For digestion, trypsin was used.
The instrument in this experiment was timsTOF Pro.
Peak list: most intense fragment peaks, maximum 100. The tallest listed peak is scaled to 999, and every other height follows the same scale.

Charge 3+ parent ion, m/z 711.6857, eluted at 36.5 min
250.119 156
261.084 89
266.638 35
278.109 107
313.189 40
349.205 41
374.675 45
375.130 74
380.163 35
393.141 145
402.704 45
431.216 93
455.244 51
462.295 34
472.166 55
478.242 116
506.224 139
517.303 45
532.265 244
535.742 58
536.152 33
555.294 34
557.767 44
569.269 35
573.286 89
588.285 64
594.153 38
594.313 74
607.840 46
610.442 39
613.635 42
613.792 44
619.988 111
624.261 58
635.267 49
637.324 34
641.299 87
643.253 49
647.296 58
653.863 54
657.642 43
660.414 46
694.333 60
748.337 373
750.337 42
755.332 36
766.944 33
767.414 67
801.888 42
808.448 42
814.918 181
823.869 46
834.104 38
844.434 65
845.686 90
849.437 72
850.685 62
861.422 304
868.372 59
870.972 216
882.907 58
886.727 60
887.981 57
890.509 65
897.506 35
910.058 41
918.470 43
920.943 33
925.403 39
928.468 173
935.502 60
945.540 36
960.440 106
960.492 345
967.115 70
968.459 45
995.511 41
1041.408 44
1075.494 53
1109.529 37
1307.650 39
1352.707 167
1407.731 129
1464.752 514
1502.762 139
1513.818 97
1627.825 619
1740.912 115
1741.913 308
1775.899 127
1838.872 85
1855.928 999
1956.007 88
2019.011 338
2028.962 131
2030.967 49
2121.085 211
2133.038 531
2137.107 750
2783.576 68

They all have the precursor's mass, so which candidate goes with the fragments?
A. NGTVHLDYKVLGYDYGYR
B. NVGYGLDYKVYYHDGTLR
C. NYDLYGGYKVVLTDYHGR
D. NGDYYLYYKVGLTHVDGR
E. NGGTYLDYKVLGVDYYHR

C.

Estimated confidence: near certain
Ions assigned: 532.265 y4 | 266.638 y4^2+ | 647.296 y5 | 748.337 y6 | 374.675 y6^2+ | 861.422 y7 | 431.216 y7^2+ | 960.492 y8 | 1407.731 y12 | 1464.752 y13 | 1627.825 y14 | 1740.912 y15 | 870.972 y15^2+ | 1855.928 y16 | 928.468 y16^2+ | 2019.011 y17 | 278.109 b2 | 393.141 b3 | 506.224 b4 | 1838.872 y16-NH3 | 261.084 b2-NH3 | 375.130 b3-H2O | 250.119 a2 | 2133.038 precursor